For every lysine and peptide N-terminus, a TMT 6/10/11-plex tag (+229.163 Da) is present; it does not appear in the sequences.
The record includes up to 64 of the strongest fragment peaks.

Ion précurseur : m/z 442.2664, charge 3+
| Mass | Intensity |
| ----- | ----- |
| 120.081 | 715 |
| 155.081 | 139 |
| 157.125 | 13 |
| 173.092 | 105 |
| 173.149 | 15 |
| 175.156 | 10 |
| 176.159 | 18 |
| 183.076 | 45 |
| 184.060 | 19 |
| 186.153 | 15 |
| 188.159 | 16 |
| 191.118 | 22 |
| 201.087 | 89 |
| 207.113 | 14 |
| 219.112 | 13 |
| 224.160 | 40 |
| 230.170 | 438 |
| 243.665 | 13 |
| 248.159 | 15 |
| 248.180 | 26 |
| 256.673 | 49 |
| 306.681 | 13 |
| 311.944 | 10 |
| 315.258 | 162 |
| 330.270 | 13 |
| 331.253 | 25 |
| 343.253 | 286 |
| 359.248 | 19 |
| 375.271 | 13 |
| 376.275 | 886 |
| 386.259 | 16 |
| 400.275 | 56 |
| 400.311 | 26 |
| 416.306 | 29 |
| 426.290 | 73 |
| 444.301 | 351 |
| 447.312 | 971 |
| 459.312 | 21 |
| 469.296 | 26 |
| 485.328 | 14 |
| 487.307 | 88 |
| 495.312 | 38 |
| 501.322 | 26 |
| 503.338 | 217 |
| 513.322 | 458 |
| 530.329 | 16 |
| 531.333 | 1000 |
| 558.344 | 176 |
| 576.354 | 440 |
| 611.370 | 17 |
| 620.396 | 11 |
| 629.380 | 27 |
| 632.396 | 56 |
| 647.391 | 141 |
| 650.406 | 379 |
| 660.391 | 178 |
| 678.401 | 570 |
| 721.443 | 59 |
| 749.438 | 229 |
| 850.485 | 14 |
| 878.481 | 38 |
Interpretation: ITSFAEAK 99%
Elemental formula: C55[13C]8H103N11[15N]2O17
Theoretical neutral mass: 1323.7804 Da
Intensity explained: 91%
Cleavages seen: 7 of 7
Observed mass: 1323.777 Da
Ion assignments:
  120.081 immonium F
  173.092 int. AE-CO
  183.076 int. AE-H2O
  191.118 int. FA-CO
  201.087 int. AE
  219.112 int. FA
  224.160 y2++
  230.170 tag ion
  315.258 a1
  343.253 b1
  359.248 y1-NH3
  376.275 y1
  416.306 a2
  426.290 b2-H2O
  444.301 b2
  447.312 y2
  503.338 a3
  513.322 b3-H2O
  531.333 b3
  558.344 y3-H2O
  576.354 y3
  629.380 y4-H2O
  647.391 y4
  650.406 a4
  660.391 b4-H2O
  678.401 b4
  721.443 a5
  749.438 b5
  850.485 a6
  878.481 b6

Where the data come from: The biological material was derived from Drosophila melanogaster. The sample: run type: fraction series; strain: w1118; material: thorax (skeletal muscle), male; mixed conditions: age 1 week and 8 weeks; fraction: 1. Proteolysis was carried out with trypsin. MS2 spectra: HCD, acquired on Orbitrap Fusion.